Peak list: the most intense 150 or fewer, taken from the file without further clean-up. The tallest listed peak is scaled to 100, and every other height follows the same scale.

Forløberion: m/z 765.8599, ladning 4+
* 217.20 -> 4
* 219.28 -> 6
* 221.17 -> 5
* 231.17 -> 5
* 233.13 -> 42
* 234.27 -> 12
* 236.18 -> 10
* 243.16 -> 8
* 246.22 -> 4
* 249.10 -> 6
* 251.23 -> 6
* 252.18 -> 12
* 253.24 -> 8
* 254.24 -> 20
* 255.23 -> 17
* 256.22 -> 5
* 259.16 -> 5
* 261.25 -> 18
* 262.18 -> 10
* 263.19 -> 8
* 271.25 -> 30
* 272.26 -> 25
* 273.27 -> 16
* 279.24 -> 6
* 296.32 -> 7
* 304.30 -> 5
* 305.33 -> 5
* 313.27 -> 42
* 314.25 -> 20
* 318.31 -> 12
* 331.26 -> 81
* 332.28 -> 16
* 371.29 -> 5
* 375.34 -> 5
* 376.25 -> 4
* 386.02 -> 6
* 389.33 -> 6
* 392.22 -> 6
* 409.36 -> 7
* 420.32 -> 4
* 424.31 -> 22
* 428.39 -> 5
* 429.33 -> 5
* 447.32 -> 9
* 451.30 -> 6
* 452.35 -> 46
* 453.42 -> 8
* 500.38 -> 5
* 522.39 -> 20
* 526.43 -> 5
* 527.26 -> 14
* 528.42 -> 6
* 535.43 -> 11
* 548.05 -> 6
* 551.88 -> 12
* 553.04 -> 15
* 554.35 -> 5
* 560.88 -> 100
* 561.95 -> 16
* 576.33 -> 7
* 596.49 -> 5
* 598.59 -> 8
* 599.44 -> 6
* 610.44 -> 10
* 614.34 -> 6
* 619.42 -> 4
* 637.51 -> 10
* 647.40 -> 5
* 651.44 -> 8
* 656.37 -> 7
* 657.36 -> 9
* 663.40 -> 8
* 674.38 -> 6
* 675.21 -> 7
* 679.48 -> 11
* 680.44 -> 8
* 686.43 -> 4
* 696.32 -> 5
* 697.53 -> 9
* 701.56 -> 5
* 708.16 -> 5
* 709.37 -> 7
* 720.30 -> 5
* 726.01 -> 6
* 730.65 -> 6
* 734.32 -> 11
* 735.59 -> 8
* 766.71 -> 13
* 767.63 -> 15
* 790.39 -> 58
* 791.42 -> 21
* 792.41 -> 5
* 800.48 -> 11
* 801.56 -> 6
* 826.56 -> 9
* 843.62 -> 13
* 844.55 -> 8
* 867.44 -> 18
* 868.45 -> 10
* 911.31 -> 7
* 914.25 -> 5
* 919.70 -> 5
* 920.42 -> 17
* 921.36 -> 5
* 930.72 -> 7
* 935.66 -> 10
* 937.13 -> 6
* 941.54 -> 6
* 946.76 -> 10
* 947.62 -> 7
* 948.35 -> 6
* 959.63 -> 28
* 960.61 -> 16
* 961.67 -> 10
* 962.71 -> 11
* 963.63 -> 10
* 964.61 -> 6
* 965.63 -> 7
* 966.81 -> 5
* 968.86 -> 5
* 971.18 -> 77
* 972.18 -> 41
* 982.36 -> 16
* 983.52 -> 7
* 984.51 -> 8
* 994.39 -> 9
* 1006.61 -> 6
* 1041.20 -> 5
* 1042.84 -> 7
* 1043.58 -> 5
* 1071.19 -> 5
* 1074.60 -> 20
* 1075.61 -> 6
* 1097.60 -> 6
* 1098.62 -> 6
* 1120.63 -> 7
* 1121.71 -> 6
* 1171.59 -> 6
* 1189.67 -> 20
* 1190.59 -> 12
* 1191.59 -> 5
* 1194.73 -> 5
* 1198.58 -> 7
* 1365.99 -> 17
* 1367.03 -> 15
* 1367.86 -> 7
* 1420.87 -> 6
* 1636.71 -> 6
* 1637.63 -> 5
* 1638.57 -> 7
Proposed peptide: [iTRAQ8plex]-FTGSFDDDTELHRDPYGEEVDRR, confident
Molecular formula: C124[13C]7H194N37[15N]O47
Mass error: -1.9 ppm
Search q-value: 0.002
Measured neutral mass: 3059.410 Da
Order taken from the database: T2-G3, F5-D6, T9-D14, P15-E18, E19-D21
Fragment matches:
mz,ion
560.88,y(9)²⁺
331.26,y(2)
971.18,b(14)²⁺
452.35,b(1)
313.27,y(2)-H2O
959.63,b(6)
424.31,a(1)
1074.60,b(7)
1189.67,b(8)
1365.99,b(21)²⁺
960.61,b(6) iso1
1190.59,b(8) iso1
679.48,b(4)-H2O
535.43,b(2)-H2O
610.44,b(3)
994.39,y(16)²⁺
697.53,b(4)
826.56,b(5)-H2O or b(12)-H2O²⁺
453.42,b(1) iso1
1120.63,y(9)
1075.61,b(7) iso1
1171.59,b(8)-H2O
674.38,y(5)
941.54,b(6)-H2O

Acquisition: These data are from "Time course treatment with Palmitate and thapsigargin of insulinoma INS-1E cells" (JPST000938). The analysed material came from Rattus rattus. The sample: material: INS-1E insulinoma cells; strain: INS-1E. enzyme=trypsin. Acquisition: CID on LTQ Orbitrap Velos. The fragment scans are low resolution (about ±0.5 m/z).